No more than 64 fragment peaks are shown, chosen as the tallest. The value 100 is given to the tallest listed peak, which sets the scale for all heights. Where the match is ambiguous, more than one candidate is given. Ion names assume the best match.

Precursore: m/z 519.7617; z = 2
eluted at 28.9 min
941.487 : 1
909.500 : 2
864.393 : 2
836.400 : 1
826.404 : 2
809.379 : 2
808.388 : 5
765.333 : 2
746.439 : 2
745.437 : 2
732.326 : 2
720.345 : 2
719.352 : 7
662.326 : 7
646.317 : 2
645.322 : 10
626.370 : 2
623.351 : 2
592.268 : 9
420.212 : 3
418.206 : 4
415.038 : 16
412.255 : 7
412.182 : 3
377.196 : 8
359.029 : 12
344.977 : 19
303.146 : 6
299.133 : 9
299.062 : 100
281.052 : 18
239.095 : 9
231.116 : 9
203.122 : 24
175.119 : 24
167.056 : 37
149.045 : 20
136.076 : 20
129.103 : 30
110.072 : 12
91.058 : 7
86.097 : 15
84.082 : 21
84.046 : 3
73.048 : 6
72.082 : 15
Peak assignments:
y1+ +R: 175.12
y7+: 719.35
b3+ +YRG: 377.20
b6+ +IGD: 662.33
b7+ +C: 765.33
b8+ +V: 864.39
b2-NH3+: 303.15
imm. V: 72.08
imm. L/I: 86.10
imm. Y: 136.08
First choice: YRGIGDCVR [99%]
Modified residues: none
Molecular formula: C43H71N15O13S
Monoisotopic mass: 1037.5076 Da
Backbone bonds with an ion: 5 of 8
Source protein: Tricarboxylate transport protein, mitochondrial (Slc25a1, Q8JZU2)
Observed mass: 1037.509 Da
Order taken from the database: Y1-R2, I4-D6

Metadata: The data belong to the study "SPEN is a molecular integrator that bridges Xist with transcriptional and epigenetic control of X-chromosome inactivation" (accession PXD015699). In terms of species, the sample is from Mus musculus. Recorded for this sample: material: nuclear extract; extract: GFP-trap immunoprecipitate. Digestion: trypsin. The peptide ions were fragmented by HCD; the mass spectrometer was Q Exactive HF-X.